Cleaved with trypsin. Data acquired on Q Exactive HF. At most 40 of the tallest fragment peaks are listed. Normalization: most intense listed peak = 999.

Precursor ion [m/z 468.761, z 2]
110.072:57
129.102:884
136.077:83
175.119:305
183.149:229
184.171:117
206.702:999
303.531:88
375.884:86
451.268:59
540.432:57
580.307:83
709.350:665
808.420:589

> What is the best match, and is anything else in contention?
KVEELYR
How sure: 99%

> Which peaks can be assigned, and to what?
mz,ion
175.119,y1
451.268,y3
580.307,y4
709.350,y5
808.420,y6
136.077,imm Y

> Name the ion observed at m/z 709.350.
You are looking at y5 at m/z 709.350, which corresponds to the last 5 residues (EELYR), charge 1+.

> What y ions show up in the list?
y1, y3, y4, y5 and y6.

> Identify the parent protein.
UPF0284 protein PF0303 (PF0303, Q8U3Z6), residues 321 to 327.